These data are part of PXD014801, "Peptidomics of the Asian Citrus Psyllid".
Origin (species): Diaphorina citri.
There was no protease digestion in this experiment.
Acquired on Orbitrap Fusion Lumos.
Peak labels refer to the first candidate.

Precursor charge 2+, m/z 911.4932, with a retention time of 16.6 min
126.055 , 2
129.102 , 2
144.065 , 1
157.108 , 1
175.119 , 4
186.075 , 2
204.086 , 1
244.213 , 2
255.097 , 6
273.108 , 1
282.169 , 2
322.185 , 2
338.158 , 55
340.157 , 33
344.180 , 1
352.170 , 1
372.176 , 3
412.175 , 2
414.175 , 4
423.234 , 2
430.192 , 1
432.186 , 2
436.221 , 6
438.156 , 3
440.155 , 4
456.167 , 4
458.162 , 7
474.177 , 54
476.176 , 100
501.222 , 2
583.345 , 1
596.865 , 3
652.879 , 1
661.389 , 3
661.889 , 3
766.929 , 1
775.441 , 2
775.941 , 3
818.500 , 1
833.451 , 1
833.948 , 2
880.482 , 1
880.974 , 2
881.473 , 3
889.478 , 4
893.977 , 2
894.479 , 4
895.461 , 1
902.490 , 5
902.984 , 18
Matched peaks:
b1 144.065
y1-H2O 157.108
y1 175.119
b2-H2O 255.097
b2 273.108
y2 322.185
a3 344.180
b3 372.176
y3 423.234
b4 501.222
y9^2 596.865
y10-NH3^2 652.879
y10^2 661.389
y10^2 iso1 661.889
y12-NH3^2 766.929
y12^2 775.441
y12^2 iso1 775.941
y6-NH3 818.500
parent-H2O^2 902.490
parent-NH3^2 902.984
Possible peptides: {"(ac)-TEVEETQKKKRTFR": "almost certain, 99%"}
Chemical formula: C78H132N24O26
Calculated mass: 1820.9745 Da
Mass error: -1.4 ppm
Backbone bonds with an ion: 8 of 13
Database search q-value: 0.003
Precursor neutral mass: 1820.972 Da